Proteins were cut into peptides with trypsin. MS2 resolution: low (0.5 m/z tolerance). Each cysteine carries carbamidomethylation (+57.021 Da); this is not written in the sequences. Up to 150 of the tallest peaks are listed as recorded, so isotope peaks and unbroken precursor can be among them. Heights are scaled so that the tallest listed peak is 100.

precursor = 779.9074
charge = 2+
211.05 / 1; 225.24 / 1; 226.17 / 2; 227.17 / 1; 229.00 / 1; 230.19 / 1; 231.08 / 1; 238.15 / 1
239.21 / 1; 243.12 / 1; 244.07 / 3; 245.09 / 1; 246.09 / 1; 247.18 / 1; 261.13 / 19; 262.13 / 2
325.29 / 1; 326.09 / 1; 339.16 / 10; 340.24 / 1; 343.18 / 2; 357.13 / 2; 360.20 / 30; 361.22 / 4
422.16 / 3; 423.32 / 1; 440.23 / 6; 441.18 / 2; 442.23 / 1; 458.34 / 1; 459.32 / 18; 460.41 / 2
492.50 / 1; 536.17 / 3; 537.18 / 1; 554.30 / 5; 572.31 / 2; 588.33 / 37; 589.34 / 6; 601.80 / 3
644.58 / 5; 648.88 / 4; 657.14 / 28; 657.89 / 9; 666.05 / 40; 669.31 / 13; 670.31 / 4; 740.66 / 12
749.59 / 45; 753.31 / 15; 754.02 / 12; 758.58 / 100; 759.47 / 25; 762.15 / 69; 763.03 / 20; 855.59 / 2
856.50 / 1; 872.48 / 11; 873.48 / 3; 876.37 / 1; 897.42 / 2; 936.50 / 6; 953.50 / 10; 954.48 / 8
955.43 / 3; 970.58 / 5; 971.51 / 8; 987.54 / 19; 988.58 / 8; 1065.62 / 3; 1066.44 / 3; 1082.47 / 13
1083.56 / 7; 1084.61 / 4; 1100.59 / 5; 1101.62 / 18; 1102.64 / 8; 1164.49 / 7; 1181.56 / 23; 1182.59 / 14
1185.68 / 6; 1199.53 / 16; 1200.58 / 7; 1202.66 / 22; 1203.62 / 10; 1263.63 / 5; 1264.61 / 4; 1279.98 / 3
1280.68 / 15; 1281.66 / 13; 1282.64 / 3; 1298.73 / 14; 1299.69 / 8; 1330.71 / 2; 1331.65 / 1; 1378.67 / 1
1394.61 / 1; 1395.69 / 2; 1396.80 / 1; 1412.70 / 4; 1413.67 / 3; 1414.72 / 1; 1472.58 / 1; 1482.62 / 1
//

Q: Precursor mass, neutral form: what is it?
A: 1557.800 Da = 2 × (m/z − 1.00728).

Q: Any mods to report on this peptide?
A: Yes - carbamylation on K8.

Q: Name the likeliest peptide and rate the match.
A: EVQTNDLK(+43.01)EVVNK, fairly high, 90%

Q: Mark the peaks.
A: {"244.07": "y2-17", "261.13": "y2", "339.16": "b3-18", "360.20": "y3", "361.22": "y3 isotope", "440.23": "b4-18", "459.32": "y4", "460.41": "y4 isotope", "554.30": "b5-18", "588.33": "y5", "589.34": "y5 isotope", "601.80": "y10^2+", "666.05": "y11^2+", "669.31": "b6-18", "759.47": "y6", "872.48": "y7", "873.48": "y7 isotope", "953.50": "b8-18", "970.58": "y8-17", "971.51": "b8", "987.54": "y8", "988.58": "y8 isotope", "1082.47": "b9-18", "1100.59": "b9", "1101.62": "y9", "1102.64": "y9 isotope", "1181.56": "b10-18", "1185.68": "y10-17", "1199.53": "b10", "1200.58": "b10 isotope", "1202.66": "y10", "1203.62": "y10 isotope", "1280.68": "b11-18", "1298.73": "b11", "1299.69": "b11 isotope", "1330.71": "y11", "1331.65": "y11 isotope"}

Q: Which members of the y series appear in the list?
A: y2, y3, y4, y5, y6, y7, y8, y9, y10 and y11.

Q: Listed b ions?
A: b8, b9, b10 and b11.